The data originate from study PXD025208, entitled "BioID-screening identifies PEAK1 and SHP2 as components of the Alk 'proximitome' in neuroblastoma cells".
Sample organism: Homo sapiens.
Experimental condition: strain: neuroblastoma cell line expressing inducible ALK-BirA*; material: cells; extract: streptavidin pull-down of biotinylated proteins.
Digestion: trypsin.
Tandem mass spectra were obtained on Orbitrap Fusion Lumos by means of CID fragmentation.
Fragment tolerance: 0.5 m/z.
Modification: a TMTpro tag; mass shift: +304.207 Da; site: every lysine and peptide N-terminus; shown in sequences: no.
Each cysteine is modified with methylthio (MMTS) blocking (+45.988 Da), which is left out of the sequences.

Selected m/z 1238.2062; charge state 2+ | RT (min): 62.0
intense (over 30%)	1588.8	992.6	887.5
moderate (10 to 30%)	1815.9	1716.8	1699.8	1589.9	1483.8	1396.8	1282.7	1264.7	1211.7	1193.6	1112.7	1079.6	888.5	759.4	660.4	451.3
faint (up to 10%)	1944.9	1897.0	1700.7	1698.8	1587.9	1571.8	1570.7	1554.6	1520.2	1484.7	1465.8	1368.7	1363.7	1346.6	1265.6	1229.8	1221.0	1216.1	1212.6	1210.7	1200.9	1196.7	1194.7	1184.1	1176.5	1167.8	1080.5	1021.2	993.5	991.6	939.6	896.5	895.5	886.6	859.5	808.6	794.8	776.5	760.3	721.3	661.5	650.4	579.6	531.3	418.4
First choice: LLEVQPQVANSPSSAAQK
ID confidence: firm
Competing matches: n/a
Mods: only the fixed ones
Molecular formula: C96[13C]14H185N25[15N]4O34
Calculated mass: 2474.3990 Da
Precursor mass error: -0.5 ppm
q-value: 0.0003
Residues the ladder does not order: P6-Q7
What each peak is: 418.4 b1; 451.3 y1; 531.3 b2; 650.4 y3; 660.4 b3; 661.5 b3 isotope; 721.3 y4; 759.4 b4; 760.3 b4 isotope; 808.6 y5; 887.5 b5; 888.5 b5 isotope; 895.5 y6; 896.5 y6 isotope; 992.6 y7; 993.5 y7 isotope; 1079.6 y8; 1080.5 y8 isotope; 1112.7 b7; 1176.5 y9-NH3; 1193.6 y9; 1211.7 b8; 1212.6 b8 isotope; 1264.7 y10; 1265.6 y10 isotope; 1282.7 b9; 1363.7 y11; 1368.7 a10; 1396.8 b10; 1465.8 b11-H2O; 1483.8 b11; 1484.7 b11 isotope; 1571.8 y13-NH3; 1588.8 y13; 1589.9 y13 isotope; 1698.8 y14-H2O; 1699.8 y14-NH3; 1700.7 y14-NH3 isotope; 1716.8 y14; 1815.9 y15; 1897.0 b16; 1944.9 y16